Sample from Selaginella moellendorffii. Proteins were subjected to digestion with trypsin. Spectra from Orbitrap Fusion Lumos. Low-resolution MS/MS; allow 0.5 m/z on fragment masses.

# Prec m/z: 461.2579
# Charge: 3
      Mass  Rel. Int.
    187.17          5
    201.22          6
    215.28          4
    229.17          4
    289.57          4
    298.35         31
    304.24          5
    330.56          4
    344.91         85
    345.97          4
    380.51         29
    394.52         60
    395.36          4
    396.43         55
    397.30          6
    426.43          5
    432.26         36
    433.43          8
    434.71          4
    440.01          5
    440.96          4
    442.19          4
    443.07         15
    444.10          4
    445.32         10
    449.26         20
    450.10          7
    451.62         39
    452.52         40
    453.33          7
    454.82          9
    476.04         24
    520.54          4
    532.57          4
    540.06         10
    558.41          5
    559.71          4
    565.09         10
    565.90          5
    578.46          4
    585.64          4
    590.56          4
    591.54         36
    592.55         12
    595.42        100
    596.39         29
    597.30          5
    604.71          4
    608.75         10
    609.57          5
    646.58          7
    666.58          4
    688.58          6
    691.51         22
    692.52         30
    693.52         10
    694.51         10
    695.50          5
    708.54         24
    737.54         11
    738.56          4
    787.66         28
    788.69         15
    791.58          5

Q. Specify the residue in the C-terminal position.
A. R, that is, arginine.

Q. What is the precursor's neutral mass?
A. M = (m/z − 1.00728) × 3 = 1380.752 Da.

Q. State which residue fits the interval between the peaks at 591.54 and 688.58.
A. They sit 97.04 apart, and that matches proline (P) (residue mass 97.05).

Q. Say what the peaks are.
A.
- 298.35: y(4)²⁺
- 304.24: y(2)
- 344.91: b(7)²⁺
- 394.52: b(8)²⁺
- 396.43: y(6)²⁺
- 432.26: y(3)
- 433.43: y(3) isotope
- 476.04: b(9)²⁺
- 520.54: b(5)
- 540.06: b(10)²⁺
- 585.64: y(10)²⁺
- 591.54: b(6)
- 592.55: b(6) isotope
- 595.42: y(4)
- 596.39: y(4) isotope
- 688.58: b(7)
- 694.51: y(5)
- 695.50: y(5) isotope
- 787.66: b(8)
- 788.69: b(8) isotope
- 791.58: y(6)

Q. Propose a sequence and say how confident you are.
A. VIHAVAPVYQER
Probability correct: 99%

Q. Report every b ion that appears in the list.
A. b5, b6, b7, b8, b9 and b10.

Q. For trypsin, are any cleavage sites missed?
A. No missed cleavages.

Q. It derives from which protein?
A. Macro domain-containing protein (SELMODRAFT_113024, D8SBP6), residues 127 to 138.

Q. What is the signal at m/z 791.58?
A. m/z 791.58 represents y(6), namely the last 6 residues (PVYQER), charge 1+.